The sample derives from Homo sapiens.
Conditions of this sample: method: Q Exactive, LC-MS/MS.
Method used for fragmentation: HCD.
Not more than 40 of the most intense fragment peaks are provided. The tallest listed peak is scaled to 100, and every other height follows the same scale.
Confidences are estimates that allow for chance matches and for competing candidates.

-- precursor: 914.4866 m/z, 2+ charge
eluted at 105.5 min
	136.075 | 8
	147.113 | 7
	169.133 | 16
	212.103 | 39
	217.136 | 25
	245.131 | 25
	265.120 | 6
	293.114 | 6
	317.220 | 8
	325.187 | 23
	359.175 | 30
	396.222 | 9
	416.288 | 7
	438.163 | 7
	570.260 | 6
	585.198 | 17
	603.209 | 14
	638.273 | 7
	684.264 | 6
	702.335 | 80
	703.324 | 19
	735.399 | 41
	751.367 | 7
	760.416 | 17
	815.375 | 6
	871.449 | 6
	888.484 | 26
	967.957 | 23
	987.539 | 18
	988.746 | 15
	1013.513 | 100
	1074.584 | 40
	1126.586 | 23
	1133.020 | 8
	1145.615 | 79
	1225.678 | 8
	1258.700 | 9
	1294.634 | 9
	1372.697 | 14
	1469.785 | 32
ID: LMNPNIASVQTNEVGLK - 99%
Chemical formula: C78H134N22O26S
Theoretical neutral mass: 1826.9560 Da
Explained intensity: 53%
Source protein: Carbamoyl-phosphate synthase [ammonia], mitochondrial (CPS1, P31327)
Position in protein: 461-477
Organism: Homo sapiens
Observed mass: 1826.959 Da
Residues the ladder does not order: L1-M2, P4-N5, T11-E13, G15-L16
Annotation: 1145.615 [y11]; 735.399 [y14^2]; 1074.584 [y10]; 212.103 [internal NP]; 1469.785 [y14]; 359.175 [b3]; 888.484 [y8]; 217.136 [a2]; 245.131 [b2]; 325.187 [internal PNI]; 987.539 [y9]; 760.416 [y7]; 1258.700 [y12]; 396.222 [internal PNIA]; 317.220 [y3]; 416.288 [y4]; 147.113 [y1]; 570.260 [b5]; 871.449 [y8-NH3]